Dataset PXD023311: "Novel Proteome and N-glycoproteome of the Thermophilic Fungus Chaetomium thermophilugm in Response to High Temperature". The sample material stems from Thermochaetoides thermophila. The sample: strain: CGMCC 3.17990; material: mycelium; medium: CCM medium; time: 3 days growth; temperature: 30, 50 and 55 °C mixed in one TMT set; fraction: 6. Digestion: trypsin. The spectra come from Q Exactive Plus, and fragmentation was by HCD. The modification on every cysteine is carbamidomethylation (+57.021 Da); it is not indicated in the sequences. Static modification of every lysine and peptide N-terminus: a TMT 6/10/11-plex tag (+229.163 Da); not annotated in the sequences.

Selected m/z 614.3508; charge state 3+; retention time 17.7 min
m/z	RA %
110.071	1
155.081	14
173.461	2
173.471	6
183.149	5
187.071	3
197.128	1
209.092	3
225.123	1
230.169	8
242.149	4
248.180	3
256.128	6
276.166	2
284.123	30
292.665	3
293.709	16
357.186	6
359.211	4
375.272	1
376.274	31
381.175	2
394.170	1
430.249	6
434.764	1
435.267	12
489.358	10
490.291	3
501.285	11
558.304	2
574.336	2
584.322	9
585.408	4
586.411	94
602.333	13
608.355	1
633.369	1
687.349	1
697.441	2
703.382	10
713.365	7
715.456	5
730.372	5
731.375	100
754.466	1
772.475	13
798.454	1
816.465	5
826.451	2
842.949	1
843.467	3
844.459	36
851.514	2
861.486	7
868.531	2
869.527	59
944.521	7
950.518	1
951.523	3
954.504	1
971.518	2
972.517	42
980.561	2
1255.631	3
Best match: EAATEIQPGEPIK - 0.99
Calculated monoisotopic mass: 1840.0348 Da
Precursor mass error: -2.3 ppm
Share of listed intensity explained: 88%
Source protein: Putative curved DNA-binding protein (CTHT_0023380, G0S4S7)
Residues: 97-109
Species: Chaetomium thermophilum
Order not shown by the fragments: none
Peak identities:
731.38 b5
586.41 y3
869.53 y6
972.52 b7
844.46 b6
376.27 y1
284.12 int PGE
293.71 y3^2
155.08 int PG
602.33 b4
772.48 y5
435.27 y6^2
501.29 b3
489.36 y2
703.38 a5
584.32 b4-H2O
230.17 tag ion
713.37 b5-H2O
944.52 a7
430.25 b2
816.47 a6
715.46 y4
242.15 int IQ
359.21 b1
490.29 y7-H2O^2
187.07 int GE
1255.63 b10
697.44 y4-H2O
826.45 b6-H2O
980.56 y7-NH3
381.18 int PGEP
851.51 y6-H2O
574.34 a4
754.47 y5-H2O
954.50 b7-H2O